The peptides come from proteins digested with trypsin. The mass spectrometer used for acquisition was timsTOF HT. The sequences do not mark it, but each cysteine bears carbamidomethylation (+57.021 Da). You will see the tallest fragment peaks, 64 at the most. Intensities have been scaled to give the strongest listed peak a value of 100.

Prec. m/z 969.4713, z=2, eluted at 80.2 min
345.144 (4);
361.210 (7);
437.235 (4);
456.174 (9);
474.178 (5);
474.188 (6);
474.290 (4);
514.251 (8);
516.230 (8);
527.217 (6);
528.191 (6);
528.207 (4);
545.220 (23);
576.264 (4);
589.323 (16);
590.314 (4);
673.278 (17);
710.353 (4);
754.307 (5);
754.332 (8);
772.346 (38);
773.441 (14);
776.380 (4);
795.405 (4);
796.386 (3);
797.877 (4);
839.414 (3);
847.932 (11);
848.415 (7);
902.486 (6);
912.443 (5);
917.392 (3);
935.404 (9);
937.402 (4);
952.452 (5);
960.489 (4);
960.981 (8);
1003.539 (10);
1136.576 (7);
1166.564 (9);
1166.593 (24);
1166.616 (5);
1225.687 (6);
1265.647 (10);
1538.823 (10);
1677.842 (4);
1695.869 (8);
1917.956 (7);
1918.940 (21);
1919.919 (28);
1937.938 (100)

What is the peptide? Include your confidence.
DQTEAQVYTEALDIDVK (near certain)

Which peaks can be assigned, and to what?
345.144: b3 | 361.210: y3 | 456.174: b4-H2O | 474.188: b4 | 474.290: y4 | 527.217: b5-H2O | 528.191: b5-NH3 | 545.220: b5 | 589.323: y5 | 673.278: b6 | 754.332: b7-H2O | 772.346: b7 | 773.441: y7 | 839.414: y15-NH3^2+ | 847.932: y15^2+ | 902.486: y8 | 917.392: b8-H2O | 935.404: b8 | 1003.539: y9 | 1166.593: y10 | 1265.647: y11 | 1677.842: y15-NH3 | 1937.938: parent

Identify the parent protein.
Tail fiber protein (A0A6M4BD05, Pseudomonas phage), residues 51 to 67.

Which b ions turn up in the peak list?
b3, b4, b5, b6, b7 and b8.

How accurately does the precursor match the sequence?
The calculated m/z is 969.4706, so the error is +0.8 ppm.